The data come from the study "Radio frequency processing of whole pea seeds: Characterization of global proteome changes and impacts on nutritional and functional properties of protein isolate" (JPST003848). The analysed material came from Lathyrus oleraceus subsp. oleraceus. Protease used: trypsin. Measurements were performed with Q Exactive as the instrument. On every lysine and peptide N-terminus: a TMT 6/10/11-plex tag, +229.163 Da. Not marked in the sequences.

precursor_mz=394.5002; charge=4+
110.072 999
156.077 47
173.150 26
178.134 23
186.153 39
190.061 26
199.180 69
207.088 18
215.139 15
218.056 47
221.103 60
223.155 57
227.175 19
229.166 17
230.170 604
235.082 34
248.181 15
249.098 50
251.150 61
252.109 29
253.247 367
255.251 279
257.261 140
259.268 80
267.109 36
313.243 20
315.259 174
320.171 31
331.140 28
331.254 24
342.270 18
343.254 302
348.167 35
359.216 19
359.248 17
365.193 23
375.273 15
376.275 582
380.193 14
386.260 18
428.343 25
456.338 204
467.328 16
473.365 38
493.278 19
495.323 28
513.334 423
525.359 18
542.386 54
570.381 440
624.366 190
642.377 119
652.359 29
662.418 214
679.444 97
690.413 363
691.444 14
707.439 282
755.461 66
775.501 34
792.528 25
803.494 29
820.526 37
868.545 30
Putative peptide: ILNHLIEHK
Estimated probability: 0.99
Modifications: only the fixed ones
Molecular formula: C67[13C]8H125N17[15N]2O17
Error: +0.4 ppm
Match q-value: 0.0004
From protein: UTP--glucose-1-phosphate uridylyltransferase (KIW84_021447, A0A9D4Y9Y0)
Protein positions: 234-242
Protein's organism: Pisum sativum
Observed mass: 1573.972 Da
Stretches of unproven order: none
Peak assignments:
376.28: y1 +K
513.33: y2 +H
642.38: y3 +E
755.46: y4 +I
868.55: y5 +L
343.25: b1 +I
456.34: b2 +L
570.38: b3 +N
707.44: b4 +H
820.53: b5 +L
359.25: y1-NH3
495.32: y2-H2O
624.37: y3-H2O
690.41: b4-NH3
803.49: b5-NH3
315.26: a1
428.34: a2
542.39: a3
679.44: a4
792.53: a5
199.18: int(LI-CO)
223.16: int(HL-CO)
227.18: int(LI)
249.10: int(EH-H2O)
251.15: int(HL)
252.11: int(NH)
267.11: int(EH)
365.19: int(LNH)
380.19: int(IEH)
493.28: int(HLIE)
110.07: imm. H
230.17: cleaved tag